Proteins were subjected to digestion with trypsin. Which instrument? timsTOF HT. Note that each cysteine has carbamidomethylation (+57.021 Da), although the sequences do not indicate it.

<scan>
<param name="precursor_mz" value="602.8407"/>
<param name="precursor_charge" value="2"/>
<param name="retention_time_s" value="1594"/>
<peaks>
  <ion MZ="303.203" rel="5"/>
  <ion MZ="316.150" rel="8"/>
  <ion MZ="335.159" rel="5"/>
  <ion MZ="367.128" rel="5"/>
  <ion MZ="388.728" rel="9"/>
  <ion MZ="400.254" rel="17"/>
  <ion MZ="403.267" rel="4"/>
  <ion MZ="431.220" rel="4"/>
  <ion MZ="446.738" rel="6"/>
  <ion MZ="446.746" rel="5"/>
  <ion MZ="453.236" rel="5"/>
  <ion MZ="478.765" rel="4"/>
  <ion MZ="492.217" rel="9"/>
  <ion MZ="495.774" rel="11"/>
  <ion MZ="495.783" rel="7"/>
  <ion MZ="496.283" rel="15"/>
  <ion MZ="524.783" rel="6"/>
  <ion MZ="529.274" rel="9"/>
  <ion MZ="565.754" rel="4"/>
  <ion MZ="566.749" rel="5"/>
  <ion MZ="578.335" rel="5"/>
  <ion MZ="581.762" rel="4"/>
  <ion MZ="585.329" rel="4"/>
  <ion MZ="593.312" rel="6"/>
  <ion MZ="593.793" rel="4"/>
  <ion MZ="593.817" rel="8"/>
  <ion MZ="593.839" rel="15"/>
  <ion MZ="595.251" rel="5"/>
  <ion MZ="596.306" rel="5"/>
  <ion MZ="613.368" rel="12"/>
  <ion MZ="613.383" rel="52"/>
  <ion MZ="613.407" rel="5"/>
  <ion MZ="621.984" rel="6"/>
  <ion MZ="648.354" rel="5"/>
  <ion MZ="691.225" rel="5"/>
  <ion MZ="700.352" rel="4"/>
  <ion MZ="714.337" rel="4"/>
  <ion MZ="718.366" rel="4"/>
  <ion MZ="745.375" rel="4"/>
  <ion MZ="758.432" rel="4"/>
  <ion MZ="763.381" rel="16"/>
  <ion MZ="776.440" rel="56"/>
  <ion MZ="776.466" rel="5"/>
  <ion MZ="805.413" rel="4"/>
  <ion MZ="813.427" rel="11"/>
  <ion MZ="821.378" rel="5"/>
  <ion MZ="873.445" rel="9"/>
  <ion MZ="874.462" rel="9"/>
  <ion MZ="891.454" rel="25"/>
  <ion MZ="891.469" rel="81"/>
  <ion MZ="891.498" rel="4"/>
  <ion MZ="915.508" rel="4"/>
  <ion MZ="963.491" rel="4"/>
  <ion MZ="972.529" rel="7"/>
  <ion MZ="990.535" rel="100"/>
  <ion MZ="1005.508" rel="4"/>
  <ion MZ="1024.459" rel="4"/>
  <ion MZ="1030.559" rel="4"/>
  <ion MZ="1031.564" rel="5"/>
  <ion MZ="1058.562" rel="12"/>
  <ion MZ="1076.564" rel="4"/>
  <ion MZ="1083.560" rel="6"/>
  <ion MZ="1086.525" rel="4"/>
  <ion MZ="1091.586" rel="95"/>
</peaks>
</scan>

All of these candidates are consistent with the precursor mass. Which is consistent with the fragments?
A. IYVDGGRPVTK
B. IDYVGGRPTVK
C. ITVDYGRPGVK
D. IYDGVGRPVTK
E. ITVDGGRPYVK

Answer: C, ITVDYGRPGVK. Series b and y, matched ions: 2 for A, 2 for B, 11 for C, 2 for D and 7 for E.

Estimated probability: 99%
Assigned peaks: 303.203 (y3), 316.150 (internal-TVD), 388.728 (y7^2), 400.254 (y4), 492.217 (internal-DYGR), 495.774 (y9^2), 593.839 (precursor-H2O^2), 613.383 (y6), 776.440 (y7), 805.413 (b7), 873.445 (y8-H2O), 891.469 (y8), 972.529 (y9-H2O), 990.535 (y9), 1058.562 (b10), 1091.586 (y10)